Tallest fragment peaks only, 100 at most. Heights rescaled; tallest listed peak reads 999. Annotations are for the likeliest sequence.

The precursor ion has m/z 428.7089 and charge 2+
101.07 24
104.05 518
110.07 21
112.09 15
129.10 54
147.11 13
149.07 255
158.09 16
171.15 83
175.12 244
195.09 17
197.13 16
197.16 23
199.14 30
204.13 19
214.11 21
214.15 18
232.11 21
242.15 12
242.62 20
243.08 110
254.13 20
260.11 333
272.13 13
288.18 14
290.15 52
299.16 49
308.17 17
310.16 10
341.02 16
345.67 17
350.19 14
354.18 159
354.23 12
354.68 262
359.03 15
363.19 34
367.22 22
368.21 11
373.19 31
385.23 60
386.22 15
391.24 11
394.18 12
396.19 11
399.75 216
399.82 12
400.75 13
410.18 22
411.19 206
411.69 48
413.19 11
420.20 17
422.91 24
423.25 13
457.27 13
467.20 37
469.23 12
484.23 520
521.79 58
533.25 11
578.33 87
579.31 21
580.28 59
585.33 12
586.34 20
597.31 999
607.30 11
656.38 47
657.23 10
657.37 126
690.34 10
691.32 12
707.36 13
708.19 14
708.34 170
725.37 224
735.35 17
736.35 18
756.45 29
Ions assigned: y1 = 175.12, y2 = 290.15, y4 = 484.23, y4++ = 242.62, y5 = 597.31, y5++ = 299.16, y6 = 725.37, y6++ = 363.19, b2 = 260.11, b3 = 373.19, y1-NH3 = 158.09, y2-H2O = 272.13, y3-NH3 = 410.18, y4-NH3 = 467.20, y5-NH3 = 580.28, y6-H2O = 707.36, y6-NH3 = 708.34, y6-H2O++ = 354.18, y6-NH3++ = 354.68, b2-NH3 = 243.08, b4-NH3 = 413.19, a2 = 232.11, precursor-NH3++ = 420.20, internal GH = 195.09, internal QL-CO = 214.15, internal QL = 242.15, internal LGH = 308.17, imm. Q = 101.07, imm. M = 104.05, imm. H = 110.07, imm. R-NH3 = 112.09
Proposed peptides: {"MQLGHDR": 0.99}
Molecular formula: C34H57N13O11S | Intensity explained: 69% | Bond coverage: 5 of 6 | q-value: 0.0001 | Source protein: Multifunctional fusion protein (secD, B2UL50) | Location: 243-249 | Protein's organism: Akkermansia muciniphila | Measured neutral mass: 855.403 Da | Residues whose order the peaks leave open: G4-H5

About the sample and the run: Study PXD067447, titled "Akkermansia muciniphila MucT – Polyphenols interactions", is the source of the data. The sample was obtained from Akkermansia muciniphila ATCC BAA-835. Protease: trypsin. For these measurements the instrument was Orbitrap Exploris 480 and fragmentation was done by HCD.